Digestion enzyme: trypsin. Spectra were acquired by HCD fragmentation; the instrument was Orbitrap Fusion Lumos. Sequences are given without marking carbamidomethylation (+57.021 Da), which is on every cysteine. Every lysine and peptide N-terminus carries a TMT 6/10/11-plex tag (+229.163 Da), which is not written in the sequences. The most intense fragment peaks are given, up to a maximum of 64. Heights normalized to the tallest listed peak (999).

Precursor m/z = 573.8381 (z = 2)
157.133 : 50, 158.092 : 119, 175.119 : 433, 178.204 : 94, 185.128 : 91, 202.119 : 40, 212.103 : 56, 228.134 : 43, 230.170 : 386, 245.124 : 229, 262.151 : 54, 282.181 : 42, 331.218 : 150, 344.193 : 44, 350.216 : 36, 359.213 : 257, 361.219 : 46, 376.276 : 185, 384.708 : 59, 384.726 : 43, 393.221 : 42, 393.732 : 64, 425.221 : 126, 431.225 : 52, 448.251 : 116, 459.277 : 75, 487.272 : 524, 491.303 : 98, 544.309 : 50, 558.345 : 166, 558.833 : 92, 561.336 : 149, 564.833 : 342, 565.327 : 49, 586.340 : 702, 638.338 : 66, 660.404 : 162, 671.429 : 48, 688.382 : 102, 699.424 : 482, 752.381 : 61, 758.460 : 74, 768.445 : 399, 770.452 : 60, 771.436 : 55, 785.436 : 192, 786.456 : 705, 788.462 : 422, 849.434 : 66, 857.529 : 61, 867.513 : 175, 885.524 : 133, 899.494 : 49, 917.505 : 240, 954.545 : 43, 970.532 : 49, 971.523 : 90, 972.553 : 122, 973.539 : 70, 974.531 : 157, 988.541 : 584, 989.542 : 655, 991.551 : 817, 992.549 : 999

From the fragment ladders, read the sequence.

With a charge of 2+, the precursor at m/z 573.8381 amounts to 1145.662 Da as a neutral molecule.

The y series goes from the C-terminus, and its starting value is water plus a proton (19.018):
y1 175.119: +156.101 = R
y2 262.151: +87.032 = S
y3 361.219: +99.068 = V
y4 448.251: +87.032 = S
y5 561.336: +113.085 = L/I
y6 660.404: +99.068 = V
y7 788.462: +128.058 = Q
Between the last y ion and the whole peptide (MH+): 358.21 = E with the terminal +229.16

b ladder (N-terminus first), start = proton (1.007):
b1 359.213: +358.206 = E with the terminal +229.16
b2 487.272: +128.059 = Q
b3 586.340: +99.068 = V
b4 699.424: +113.084 = L/I
b5 786.456: +87.032 = S
b6 885.524: +99.068 = V
b7 972.553: +87.029 = S
Final b -> MH+ less water: 156.11 = R

Spectrum assigned to EQVLSVSR (calc. 1145.661 Da). Telling L from I takes more than these masses.

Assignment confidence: secure, 99%
Labelled peaks: y1 at 175.119 | y2 at 262.151 | y3 at 361.219 | y4 at 448.251 | y5 at 561.336 | y6 at 660.404 | y7 at 788.462 | b1 at 359.213 | b2 at 487.272 | b3 at 586.340 | b4 at 699.424 | b5 at 786.456 | b6 at 885.524 | b7 at 972.553 | y1-17 at 158.092 | y2-17 at 245.124 | y3-17 at 344.193 | y4-17 at 431.225 | y5-17 at 544.309 | y7-18 at 770.452 | y7-17 at 771.436 | b5-18 at 768.445 | b6-18 at 867.513 | b7-18 at 954.545 | a1 at 331.218 | a2 at 459.277 | a3 at 558.345 | a4 at 671.429 | a5 at 758.460 | a6 at 857.529 | precursor-18^2 at 564.833 | precursor-17^2 at 565.327 | internal-QV at 228.134 | whole tag at 230.170